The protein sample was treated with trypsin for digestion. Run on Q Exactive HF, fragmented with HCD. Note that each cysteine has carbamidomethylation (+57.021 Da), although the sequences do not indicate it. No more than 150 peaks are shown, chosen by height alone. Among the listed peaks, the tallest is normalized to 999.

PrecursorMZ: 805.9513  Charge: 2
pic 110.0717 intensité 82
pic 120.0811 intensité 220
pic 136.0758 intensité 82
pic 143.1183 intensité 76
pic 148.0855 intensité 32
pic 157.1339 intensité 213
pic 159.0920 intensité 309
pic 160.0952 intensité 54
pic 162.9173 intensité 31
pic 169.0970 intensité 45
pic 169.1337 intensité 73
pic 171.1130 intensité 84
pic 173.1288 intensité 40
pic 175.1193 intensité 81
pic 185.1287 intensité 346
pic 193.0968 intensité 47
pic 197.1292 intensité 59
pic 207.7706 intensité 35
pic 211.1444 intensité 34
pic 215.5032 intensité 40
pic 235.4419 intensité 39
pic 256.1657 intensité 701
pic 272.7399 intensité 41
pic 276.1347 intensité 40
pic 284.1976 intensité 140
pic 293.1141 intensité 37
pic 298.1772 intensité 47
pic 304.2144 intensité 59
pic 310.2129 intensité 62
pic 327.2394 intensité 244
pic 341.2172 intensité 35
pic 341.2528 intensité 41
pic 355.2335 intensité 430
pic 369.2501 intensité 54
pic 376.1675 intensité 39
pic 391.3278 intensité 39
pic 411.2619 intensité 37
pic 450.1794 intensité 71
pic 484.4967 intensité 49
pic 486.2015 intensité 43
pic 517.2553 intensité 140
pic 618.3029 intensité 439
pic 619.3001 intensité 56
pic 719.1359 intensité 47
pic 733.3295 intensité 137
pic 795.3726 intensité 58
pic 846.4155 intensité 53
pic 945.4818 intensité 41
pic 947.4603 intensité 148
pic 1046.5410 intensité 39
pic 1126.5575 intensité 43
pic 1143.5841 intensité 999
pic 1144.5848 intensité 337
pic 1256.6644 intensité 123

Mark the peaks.
175.1193 y(1), 517.2553 y(4), 618.3029 y(5), 733.3295 y(6), 846.4155 y(7), 947.4603 y(8), 1143.5841 y(10), 1256.6644 y(11), 185.1287 b(2), 256.1657 b(3), 355.2335 b(4), 1126.5575 y(10)-NH3, 157.1339 a(2), 327.2394 a(4), 143.1183 int AV-CO, 169.1337 int PV-CO, 171.1130 int AV, 197.1292 int PV, 211.1444 int LP, 284.1976 int IAV, 298.1772 int PVT, 310.2129 int VLP, 411.2619 int LPVT, 1144.5848 y(10) iso1

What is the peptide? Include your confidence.
AIAVLPVTLDTPMNR (prob. 0.99)

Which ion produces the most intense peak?
The annotation at m/z 1143.5841 is y(10), which stands for the last 10 residues (PVTLDTPMNR), charge 1+.